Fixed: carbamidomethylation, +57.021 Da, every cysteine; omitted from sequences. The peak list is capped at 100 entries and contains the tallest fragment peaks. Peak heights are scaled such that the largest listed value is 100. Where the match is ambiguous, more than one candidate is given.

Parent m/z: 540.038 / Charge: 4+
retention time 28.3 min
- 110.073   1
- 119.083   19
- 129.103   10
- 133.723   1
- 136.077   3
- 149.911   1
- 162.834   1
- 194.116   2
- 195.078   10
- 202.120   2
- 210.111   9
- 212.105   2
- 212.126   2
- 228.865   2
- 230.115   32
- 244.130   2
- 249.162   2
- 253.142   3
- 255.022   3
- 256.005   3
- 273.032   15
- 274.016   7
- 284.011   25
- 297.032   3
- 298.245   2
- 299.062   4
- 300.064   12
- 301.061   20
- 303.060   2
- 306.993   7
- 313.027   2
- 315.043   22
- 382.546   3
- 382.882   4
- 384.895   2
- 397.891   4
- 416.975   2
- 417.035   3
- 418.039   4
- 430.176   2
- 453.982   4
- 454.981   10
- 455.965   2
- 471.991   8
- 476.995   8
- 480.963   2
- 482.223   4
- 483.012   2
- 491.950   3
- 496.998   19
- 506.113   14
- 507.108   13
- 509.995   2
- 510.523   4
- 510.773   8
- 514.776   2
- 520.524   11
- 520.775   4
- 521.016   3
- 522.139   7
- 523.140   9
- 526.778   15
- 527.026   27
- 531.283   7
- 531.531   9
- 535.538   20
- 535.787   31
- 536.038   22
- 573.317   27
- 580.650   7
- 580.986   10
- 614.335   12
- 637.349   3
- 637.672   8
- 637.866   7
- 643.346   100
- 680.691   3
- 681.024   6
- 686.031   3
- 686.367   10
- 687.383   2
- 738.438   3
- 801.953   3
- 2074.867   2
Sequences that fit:
#1 TQSTHESLKPQRVQFQSR (prob. 0.90)
Mods: none
Share of listed intensity explained: 39%
Protein's organism: Homo sapiens
Precursor neutral mass: 2156.123 Da
Order not shown by the fragments: S7-K9, P10-R18
Peak assignments: 110.073 = imm H | 202.120 = a2+ | 212.105 = b2-H2O+ | 230.115 = b2+ | 382.546 = y9+++ | 382.882 = y9+++ iso1 | 491.950 = y12+++ | 514.776 = y17++++ | 535.538 = p-H2O++++ | 535.787 = p-NH3++++ | 536.038 = p-NH3++++ iso1 | 573.317 = y9++ | 580.650 = y14+++ | 580.986 = y14+++ iso1 | 614.335 = y15+++ | 643.346 = y16+++ | 686.031 = y17+++ | 801.953 = y13++

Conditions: The sample was prepared from Homo sapiens. The fragmentation method was HCD.